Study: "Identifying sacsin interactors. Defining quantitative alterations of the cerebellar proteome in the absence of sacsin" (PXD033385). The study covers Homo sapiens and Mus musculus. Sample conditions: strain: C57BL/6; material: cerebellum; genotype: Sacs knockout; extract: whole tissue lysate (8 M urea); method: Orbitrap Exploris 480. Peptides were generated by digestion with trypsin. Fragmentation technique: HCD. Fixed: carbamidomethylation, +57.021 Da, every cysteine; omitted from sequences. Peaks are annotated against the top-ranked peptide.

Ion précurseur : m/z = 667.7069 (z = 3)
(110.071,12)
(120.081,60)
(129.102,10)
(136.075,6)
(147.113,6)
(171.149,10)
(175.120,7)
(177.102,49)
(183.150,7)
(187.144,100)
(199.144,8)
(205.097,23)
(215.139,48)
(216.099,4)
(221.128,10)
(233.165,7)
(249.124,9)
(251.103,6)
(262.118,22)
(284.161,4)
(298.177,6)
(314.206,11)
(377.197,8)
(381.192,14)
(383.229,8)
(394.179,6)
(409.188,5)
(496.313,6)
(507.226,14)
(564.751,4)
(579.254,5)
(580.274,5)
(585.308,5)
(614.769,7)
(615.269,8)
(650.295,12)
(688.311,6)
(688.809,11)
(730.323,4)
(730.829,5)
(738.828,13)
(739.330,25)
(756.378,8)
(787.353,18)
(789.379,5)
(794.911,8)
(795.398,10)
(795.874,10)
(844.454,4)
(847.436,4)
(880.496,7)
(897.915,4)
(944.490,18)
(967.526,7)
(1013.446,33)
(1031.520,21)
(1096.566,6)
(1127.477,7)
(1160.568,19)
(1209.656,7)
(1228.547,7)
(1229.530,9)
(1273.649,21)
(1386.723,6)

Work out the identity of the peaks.
- 147.113: y1
- 585.308: y4
- 847.436: y6
- 944.490: y7
- 1031.520: y8
- 1160.568: y9
- 1273.649: y10
- 1386.723: y11
- 794.911: y13^2
- 844.454: y14^2
- 215.139: b2
- 314.206: b3
- 129.102: y1-18
- 880.496: y7-64
- 967.526: y8-64
- 1096.566: y9-64
- 1209.656: y10-64
- 496.313: b5-18
- 187.144: a2
- 507.226: internal PYVM[Oxidation]
- 136.075: imm Y

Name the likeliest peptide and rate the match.
TIVVTTILESPYVM[Oxidation]YKK (confidence 0.90)
Further peaks fit a co-eluting peptide: GFGFITFTNPEHASDAMR [z=3] - y1 175.120, b2 205.097, b3 262.118, y3 377.197, b4 409.188, y5 579.254, y6 650.295, y7 787.353, y9 1013.446